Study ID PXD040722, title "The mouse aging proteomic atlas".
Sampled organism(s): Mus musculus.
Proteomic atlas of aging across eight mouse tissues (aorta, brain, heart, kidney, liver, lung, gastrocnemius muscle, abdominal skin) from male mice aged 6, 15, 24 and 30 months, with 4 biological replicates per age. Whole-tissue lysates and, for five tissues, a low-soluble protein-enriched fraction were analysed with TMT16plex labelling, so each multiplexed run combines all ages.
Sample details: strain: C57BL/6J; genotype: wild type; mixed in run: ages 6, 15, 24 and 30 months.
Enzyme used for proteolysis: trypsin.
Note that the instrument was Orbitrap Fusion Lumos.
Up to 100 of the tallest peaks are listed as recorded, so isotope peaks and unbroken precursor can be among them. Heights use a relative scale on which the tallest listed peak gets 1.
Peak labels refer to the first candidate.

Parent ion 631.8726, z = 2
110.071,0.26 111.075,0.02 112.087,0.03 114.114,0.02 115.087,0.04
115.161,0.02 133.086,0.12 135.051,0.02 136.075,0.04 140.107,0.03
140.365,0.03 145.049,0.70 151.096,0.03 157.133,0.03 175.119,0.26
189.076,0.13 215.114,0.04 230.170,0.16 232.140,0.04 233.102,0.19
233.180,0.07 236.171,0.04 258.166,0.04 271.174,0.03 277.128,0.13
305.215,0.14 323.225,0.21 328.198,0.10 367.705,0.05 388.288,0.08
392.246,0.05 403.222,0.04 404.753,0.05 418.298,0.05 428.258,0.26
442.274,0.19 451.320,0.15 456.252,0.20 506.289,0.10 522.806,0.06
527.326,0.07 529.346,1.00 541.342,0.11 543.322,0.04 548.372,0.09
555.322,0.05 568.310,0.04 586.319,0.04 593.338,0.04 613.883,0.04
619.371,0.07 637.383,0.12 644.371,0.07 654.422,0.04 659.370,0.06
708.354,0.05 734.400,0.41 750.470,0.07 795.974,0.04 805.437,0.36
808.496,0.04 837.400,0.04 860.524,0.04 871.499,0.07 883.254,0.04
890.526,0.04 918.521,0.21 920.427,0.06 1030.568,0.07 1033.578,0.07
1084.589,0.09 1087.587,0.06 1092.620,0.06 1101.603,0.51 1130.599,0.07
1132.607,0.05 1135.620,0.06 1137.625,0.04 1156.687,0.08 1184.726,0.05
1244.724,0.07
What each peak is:
- 529.346: y5
- 734.400: b4
- 805.437: b5
- 175.119: y1
- 918.521: b6
- 305.215: whole tag
- 506.289: b2
- 328.198: y3-NH3
- 644.371: y6
- 871.499: y8
- 619.371: b3
- 392.246: b1
- 215.114: y2-NH3
- 890.526: a6
- 232.140: y2
- 112.087: immonium R-NH3
Assignment: [TMTpro]-SNIDALLGR [0.99]
Formula: C48[13C]7H96N14[15N]2O17; Calculated monoisotopic mass: 1261.7315 Da; Precursor mass error: -0.7 ppm; Share of listed intensity explained: 34%; Bonds covered: 8 of 8; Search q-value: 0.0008; Source protein: RNA-binding protein Raly (Raly, Q64012); Protein positions: 199-207